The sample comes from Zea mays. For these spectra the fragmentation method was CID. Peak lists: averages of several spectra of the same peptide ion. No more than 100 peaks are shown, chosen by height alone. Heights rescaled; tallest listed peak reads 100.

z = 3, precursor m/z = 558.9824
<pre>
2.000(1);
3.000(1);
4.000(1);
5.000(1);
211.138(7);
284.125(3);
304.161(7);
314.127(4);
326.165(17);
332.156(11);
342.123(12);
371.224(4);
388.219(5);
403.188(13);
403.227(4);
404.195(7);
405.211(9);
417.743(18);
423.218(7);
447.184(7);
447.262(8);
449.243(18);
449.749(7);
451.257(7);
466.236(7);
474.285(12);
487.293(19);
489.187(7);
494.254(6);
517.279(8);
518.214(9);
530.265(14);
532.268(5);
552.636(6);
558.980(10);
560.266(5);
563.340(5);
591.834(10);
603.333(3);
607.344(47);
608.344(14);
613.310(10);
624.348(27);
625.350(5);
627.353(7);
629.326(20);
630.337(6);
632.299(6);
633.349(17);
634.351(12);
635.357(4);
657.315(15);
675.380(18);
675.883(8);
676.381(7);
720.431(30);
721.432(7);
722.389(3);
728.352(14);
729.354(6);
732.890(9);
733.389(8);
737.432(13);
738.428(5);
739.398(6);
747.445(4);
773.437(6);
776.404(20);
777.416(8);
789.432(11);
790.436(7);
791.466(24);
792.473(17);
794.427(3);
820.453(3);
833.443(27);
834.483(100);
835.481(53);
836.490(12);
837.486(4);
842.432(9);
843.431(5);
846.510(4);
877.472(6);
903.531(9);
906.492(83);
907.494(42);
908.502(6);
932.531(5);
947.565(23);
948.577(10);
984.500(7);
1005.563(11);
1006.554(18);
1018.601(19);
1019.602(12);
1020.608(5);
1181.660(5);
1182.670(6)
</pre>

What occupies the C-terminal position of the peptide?
Arginine [R].

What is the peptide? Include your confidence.
PLDPAYALPLHVVNR (0.99)

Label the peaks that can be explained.
y7 = 834.483, y7 isotope = 835.481, y5 = 624.348, y8 = 947.565, a6 = 629.326, y9 = 1018.601, y4 = 487.293, y7^2+ = 417.743, y12^2+ = 675.380, b3 = 326.165, b6 = 657.315, b7 = 728.352, y6 = 737.432, internal PAYA = 403.188, y9 isotope = 1019.602, y7 2nd isotope = 836.490, y8^2+ = 474.285, y14^2+ = 789.432, internal PAY = 332.156, y8 isotope = 948.577, parent^3+ = 558.980, b4-H2O = 405.211, y13^2+ = 732.890, y13^2+ isotope = 733.389, y12^2+ isotope = 675.883, internal PLHV = 447.262, b2 = 211.138, b4 = 423.218, internal PAYA isotope = 404.195, y12^2+ 2nd isotope = 676.381, internal DPAY = 447.184, b5 = 494.254, b7 isotope = 729.354, y10 isotope = 1182.670, a6 isotope = 630.337, y6 isotope = 738.428, y9 2nd isotope = 1020.608, y5 isotope = 625.350, y10 = 1181.660, y7 3rd isotope = 837.486, internal DPA = 284.125

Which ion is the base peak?
The ion y7 gives the peak at m/z 834.483; it corresponds to the last 7 residues (PLHVVNR), charge 1+.

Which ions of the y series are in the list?
y4, y5, y6, y7, y8, y9, y10, y12, y13 and y14.

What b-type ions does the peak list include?
b2, b3, b4, b5, b6 and b7.